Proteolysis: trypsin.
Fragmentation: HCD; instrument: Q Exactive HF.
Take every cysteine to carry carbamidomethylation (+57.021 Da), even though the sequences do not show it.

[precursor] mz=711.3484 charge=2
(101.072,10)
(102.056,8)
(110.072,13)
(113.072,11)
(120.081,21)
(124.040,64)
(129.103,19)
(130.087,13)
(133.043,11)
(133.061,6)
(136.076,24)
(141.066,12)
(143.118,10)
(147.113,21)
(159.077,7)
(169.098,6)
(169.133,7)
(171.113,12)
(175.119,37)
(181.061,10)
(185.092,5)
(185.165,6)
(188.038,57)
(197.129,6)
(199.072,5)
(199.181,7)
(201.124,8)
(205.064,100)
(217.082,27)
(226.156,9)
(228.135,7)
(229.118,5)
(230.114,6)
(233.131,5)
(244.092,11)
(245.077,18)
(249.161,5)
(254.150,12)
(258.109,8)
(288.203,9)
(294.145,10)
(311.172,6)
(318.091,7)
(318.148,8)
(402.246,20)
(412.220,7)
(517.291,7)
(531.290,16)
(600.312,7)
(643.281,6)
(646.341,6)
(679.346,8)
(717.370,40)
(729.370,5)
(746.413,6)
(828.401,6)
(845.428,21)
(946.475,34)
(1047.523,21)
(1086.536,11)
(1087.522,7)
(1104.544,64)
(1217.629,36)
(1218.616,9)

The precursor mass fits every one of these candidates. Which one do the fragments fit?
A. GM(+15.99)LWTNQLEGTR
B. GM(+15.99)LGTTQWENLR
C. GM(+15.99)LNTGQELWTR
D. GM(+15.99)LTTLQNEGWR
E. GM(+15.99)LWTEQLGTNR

Option B, GM(+15.99)LGTTQWENLR. The b and y ion matches total 5 for A, 12 for B, 5 for C, 5 for D and 5 for E.

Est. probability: 99%
Explained peaks: 101.07 = imm. Q, 102.06 = imm. E, 141.07 = b2-CH4SO, 143.12 = internal-LG-CO, 159.08 = internal-GT, 171.11 = internal-LG, 175.12 = y1, 205.06 = b2, 228.14 = internal-NL, 230.11 = internal-TQ, 244.09 = internal-EN, 254.15 = b3-CH4SO, 288.20 = y2, 311.17 = b4-CH4SO, 318.15 = b3, 402.25 = y3, 412.22 = b5-CH4SO, 531.29 = y4, 600.31 = y10-H2O^2+, 679.35 = parent-CH4SO^2+, 717.37 = y5, 828.40 = y6-NH3, 845.43 = y6, 946.48 = y7, 1047.52 = y8, 1086.54 = y9-H2O, 1087.52 = y9-NH3, 1104.54 = y9, 1217.63 = y10